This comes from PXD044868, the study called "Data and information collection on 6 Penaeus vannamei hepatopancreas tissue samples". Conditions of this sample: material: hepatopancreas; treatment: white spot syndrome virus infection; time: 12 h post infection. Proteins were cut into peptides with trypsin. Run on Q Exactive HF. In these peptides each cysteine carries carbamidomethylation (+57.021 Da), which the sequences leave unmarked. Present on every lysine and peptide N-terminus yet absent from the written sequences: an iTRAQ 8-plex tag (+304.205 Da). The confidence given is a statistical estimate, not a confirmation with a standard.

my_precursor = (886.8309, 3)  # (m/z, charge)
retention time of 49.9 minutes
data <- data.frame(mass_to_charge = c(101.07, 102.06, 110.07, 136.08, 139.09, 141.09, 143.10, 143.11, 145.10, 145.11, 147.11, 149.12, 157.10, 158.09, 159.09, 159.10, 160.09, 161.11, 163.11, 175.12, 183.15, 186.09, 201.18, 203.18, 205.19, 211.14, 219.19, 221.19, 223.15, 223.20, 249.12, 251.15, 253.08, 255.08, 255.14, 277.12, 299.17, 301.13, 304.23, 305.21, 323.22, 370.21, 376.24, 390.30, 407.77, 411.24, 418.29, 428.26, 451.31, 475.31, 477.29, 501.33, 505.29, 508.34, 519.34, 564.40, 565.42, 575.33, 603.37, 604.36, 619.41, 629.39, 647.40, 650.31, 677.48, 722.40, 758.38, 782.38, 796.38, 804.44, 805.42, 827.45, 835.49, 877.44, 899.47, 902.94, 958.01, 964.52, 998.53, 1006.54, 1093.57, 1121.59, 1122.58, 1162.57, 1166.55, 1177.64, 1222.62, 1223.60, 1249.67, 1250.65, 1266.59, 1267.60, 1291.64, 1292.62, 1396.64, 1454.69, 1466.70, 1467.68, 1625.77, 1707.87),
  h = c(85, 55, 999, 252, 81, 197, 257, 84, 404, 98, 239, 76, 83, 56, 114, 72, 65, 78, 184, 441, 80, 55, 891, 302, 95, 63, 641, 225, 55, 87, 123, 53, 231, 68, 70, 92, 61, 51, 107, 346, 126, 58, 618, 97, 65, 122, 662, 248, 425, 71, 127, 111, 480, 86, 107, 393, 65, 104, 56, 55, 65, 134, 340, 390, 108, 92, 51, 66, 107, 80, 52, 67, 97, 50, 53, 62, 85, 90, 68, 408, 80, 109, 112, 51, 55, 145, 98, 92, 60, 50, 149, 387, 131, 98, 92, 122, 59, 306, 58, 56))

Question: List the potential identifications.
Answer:
#1 LTQPPYKEEELFFPGVR	confident

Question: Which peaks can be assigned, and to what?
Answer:
418.29 → b1
175.12 → y1
1006.54 → y14^2
647.40 → b3
136.08 → Y immonium
428.26 → y4
629.39 → b3-18
411.24 → y4-17
501.33 → b2-18
519.34 → b2
575.33 → y5
1222.62 → y10
835.49 → y7
390.30 → a1
722.40 → y6
964.52 → y8
958.01 → y13^2
101.07 → Q immonium
1093.57 → y9
619.41 → a3
158.09 → y1-17
102.06 → E immonium

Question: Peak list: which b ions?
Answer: b1, b2 and b3.